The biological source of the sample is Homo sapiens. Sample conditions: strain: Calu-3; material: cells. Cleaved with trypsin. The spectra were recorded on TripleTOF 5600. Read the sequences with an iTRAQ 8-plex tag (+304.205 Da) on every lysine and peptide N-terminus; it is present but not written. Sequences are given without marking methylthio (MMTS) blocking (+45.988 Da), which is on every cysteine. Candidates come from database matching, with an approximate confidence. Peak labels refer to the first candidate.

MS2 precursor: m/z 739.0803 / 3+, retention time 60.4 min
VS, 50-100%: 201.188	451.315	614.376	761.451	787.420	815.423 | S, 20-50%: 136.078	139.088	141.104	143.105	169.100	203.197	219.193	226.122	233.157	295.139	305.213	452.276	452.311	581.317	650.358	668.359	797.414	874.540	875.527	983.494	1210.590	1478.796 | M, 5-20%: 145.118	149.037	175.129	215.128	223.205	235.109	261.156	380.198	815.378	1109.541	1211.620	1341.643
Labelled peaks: 451.315 y1 | 614.376 y2 | 761.451 y3 | 874.540 y4 | 452.276 b1 | 581.317 b2 | 668.359 b3 | 815.423 b4 | 650.358 b3-H2O | 797.414 b4-H2O | 1109.541 b8-H2O | 1210.590 b9-H2O | 235.109 internal SF | 136.078 imm Y | 305.213 intact tag
Likeliest peptide: FESFPAGSTLIFYK
Chance of being right: 99%
Formula: C93[13C]14H159N21[15N]2O27
Calculated monoisotopic mass: 2214.2186 Da
Intensity explained: 52%
Neutral mass: 2214.219 Da